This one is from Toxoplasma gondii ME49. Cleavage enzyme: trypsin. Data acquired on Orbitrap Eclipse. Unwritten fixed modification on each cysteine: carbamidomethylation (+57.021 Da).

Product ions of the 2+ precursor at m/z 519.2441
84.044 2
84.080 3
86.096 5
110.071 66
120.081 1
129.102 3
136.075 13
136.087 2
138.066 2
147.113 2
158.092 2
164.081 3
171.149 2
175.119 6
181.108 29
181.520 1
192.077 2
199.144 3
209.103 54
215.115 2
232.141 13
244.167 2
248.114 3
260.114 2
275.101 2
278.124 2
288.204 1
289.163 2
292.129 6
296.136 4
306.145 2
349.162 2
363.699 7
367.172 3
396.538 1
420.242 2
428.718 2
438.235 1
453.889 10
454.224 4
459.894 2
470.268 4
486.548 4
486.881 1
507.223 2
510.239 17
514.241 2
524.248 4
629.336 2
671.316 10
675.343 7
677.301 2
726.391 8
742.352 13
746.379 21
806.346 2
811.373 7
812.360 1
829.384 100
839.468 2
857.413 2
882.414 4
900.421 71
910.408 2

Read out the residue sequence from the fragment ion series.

Precursor record: m/z 519.2441 | charge 2+ | neutral mass 1036.474 Da.

For the y series, read from the C-terminus and start from water plus a proton (19.018):
y1 175.119: +156.101 = R
y2 232.141: +57.022 = G
y4 524.248: +292.107 = maybe E + Y; order not shown
y5 671.316: +147.068 = F
y6 742.352: +71.036 = A
y7 829.384: +87.032 = S
y8 900.421: +71.037 = A
From the final y ion to the whole peptide (MH+): 137.06 = H

b ladder (N-terminus first), start = proton (1.007):
b2 209.103: +208.096 = maybe A + H; order not shown
b3 296.136: +87.033 = S
b4 367.172: +71.036 = A
b5 514.241: +147.069 = F
b6 677.301: +163.060 = Y
b7 806.346: +129.045 = E
Mass difference, last b ion to MH+ minus H2O: 213.12 = maybe G + R, or N + V; order not shown

HASAFYEGR matches; calculated mass 1036.473 Da.

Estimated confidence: secure, 99%
Matched peaks: 829.38 (y7), 900.42 (y8), 110.07 (Imm-H), 209.10 (b2), 181.11 (a2), 510.24 (parent-H2O++), 742.35 (y6), 136.08 (Imm-Y), 232.14 (y2), 671.32 (y5), 811.37 (y7-H2O), 175.12 (y1), 524.25 (y4), 296.14 (b3), 882.41 (y8-H2O), 367.17 (b4), 349.16 (b4-H2O), 158.09 (y1-NH3), 278.12 (b3-H2O), 514.24 (b5), 677.30 (b6), 215.12 (y2-NH3), 306.15 (int(SAF)), 507.22 (y4-NH3), 84.04 (Imm-E-H2O), 806.35 (b7), 120.08 (Imm-F), 812.36 (y7-NH3)